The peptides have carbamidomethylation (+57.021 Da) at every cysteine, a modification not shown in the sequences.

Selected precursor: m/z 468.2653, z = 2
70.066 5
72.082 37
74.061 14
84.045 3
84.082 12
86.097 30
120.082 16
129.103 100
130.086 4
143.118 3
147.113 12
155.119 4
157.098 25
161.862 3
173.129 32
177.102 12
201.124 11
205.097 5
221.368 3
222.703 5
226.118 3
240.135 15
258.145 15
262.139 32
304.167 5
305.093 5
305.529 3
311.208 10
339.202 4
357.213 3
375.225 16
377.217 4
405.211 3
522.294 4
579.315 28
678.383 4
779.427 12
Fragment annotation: Imm-V at 72.082 | Imm-T at 74.061 | Imm-K-NH3 at 84.082 | Imm-L/I at 86.097 | Imm-F at 120.082 | a2+ at 129.103 | y1-NH3+ at 130.086 | y1+ at 147.113 | b2+ at 157.098 | internal VT-CO at 173.129 | internal GF-CO at 177.102 | internal VT at 201.124 | internal GF at 205.097 | b3-H2O+ at 240.135 | b3+ at 258.145 | y2+ at 262.139 | internal VGF at 304.167 | b4-H2O+ at 339.202 | b4+ at 357.213 | y3+ at 375.225 | internal TVGF at 405.211 | y4+ at 522.294 | y5+ at 579.315 | y6+ at 678.383 | y7+ at 779.427
Candidates:
  GVTVGFLDK - 0.99
Modifications: none; Formula: C43H70N10O13; Calculated monoisotopic mass: 934.5124 Da; Error: +3.9 ppm; Share of listed intensity explained: 90%; Bonds covered: 7 of 8; Protein match: Uncharacterized protein (SMACR_03939, A0A8S9A350); Position in protein: 477-485; Residues the ladder does not order: G1-V2

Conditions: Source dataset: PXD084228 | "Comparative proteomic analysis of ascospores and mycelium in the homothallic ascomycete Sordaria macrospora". The sample was obtained from Sordaria macrospora. The sample: genotype: wild type; medium: SWG medium. The sample was digested using trypsin. Instrument = Q Exactive HF; fragmentation = HCD.